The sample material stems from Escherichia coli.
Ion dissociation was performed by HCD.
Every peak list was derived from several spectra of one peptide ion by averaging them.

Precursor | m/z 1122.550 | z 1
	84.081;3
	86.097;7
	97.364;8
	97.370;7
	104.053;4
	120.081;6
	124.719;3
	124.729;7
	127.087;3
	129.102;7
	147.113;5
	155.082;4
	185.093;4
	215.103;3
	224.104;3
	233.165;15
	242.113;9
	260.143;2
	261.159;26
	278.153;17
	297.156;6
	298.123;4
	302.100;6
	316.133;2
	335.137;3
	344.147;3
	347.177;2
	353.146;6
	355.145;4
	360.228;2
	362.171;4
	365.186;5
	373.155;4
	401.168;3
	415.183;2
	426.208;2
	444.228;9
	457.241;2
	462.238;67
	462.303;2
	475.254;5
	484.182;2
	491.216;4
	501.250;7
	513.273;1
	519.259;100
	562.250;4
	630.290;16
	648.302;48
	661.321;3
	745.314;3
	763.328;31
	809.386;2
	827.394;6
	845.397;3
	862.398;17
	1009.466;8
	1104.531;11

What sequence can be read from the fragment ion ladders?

The precursor appears at m/z 1122.550 with charge 1+; its neutral mass is 1121.543 Da.

The y ladder begins at 19.018 (water plus a proton) and is read from the C-terminus:
y1 147.113: +128.095 = K
y2 278.153: +131.040 = M
y3 365.186: +87.033 = S
y4 462.238: +97.052 = P
y5 519.259: +57.021 = G
y6 648.302: +129.043 = E
y7 763.328: +115.026 = D
y8 862.398: +99.070 = V
y9 1009.466: +147.068 = F
Final y -> MH+: 113.08 = L/I

From a start of one proton (1.007), the b ions read from the N-terminal end:
b2 261.159: +260.152 = possibly F + L/I
b3 360.228: +99.069 = V
b4 475.254: +115.026 = D
b(n) 661.321: +186.067 = possibly W, or A + D, or E + G
b(n) 845.397: +184.076 = possibly P + S
What remains between the final b ion and the whole peptide (MH+, less water)? 259.14 = possibly K + M

The matched peptide reads IFVDEGPSMK and has a calculated mass of 1121.543 Da. The steps do not tell L from I, so the letters chosen there are not shown by the ladders.

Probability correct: 0.99
Annotated peaks: 84.081 immonium K-17, 86.097 immonium L/I, 104.053 immonium M, 120.081 immonium F, 127.087 internal GP-28, 129.102 y1-18, 147.113 y1, 155.082 internal GP, 185.093 internal PS, 215.103 internal VD, 224.104 internal GPS-18, 233.165 a2, 242.113 internal GPS, 260.143 y2-18, 261.159 b2, 278.153 y2, 298.123 internal PSM-18, 302.100 internal DEG, 316.133 internal PSM, 344.147 internal VDE, 347.177 y3-18, 360.228 b3, 362.171 internal FVD, 365.186 y3, 373.155 internal GPSM, 401.168 internal VDEG, 444.228 y4-18, 462.238 y4, 475.254 b4, 491.216 internal FVDE, 501.250 y5-18, 519.259 y5, 630.290 y6-18, 648.302 y6, 661.321 b6, 745.314 y7-18, 763.328 y7, 827.394 b8-18, 845.397 b8, 862.398 y8, 1009.466 y9, 1104.531 prec-18